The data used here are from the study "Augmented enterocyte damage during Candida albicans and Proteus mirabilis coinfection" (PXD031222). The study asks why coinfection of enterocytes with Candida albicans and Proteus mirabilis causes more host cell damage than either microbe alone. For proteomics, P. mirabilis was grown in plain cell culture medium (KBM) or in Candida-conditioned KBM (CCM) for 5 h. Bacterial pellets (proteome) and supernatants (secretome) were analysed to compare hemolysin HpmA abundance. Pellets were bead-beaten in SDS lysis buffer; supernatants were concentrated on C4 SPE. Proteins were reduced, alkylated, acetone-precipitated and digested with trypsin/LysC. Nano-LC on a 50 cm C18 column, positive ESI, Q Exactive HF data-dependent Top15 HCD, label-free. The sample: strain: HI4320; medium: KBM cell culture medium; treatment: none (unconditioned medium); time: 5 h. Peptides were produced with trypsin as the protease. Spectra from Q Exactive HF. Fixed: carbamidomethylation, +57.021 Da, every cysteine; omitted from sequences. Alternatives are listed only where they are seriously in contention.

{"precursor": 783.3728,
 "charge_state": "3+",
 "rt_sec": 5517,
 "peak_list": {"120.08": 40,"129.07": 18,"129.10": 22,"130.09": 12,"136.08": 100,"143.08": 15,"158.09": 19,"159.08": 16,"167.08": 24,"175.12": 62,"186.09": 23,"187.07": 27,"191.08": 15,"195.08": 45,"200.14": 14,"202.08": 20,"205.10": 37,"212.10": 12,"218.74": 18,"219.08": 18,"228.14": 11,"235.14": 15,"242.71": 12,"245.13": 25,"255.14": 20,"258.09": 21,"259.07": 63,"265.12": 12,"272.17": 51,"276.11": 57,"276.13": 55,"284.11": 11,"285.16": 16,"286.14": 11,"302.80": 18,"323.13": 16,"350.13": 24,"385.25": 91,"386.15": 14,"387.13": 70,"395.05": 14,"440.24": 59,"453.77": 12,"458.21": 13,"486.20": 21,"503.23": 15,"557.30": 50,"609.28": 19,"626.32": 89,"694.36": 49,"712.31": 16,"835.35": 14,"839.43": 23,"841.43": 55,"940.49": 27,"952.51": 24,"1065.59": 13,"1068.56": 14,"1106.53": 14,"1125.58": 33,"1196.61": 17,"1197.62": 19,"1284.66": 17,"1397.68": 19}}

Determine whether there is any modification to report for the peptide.
Yes, it has oxidation on M2.

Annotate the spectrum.
y1 175.12
y2 272.17
y3 385.25
y5 557.30
y6 694.36
y7 841.43
y8 940.49
y9 1068.56
y10 1125.58
y11 1196.61
y13 1397.68
b4 503.23
y1-NH3 158.09
y2-NH3 255.14
b2-CH4SO 212.10
b2-H2O 258.09
b2-NH3 259.07
b3-H2O 386.15
b3-NH3 387.13
b4-NH3 486.20
int(AG) 129.07
int(SA) 159.08
int(GQ) 186.09
int(GE) 187.07
int(QV-CO) 200.14
int(NS) 202.08
int(QV) 228.14
int(VGE) 286.14
int(GEY) 350.13
F immonium 120.08
Y immonium 136.08
y11 iso1 1197.62

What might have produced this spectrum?
1) QM[Oxidation]QVGEYVNSAGQVFHGDIPR | 99%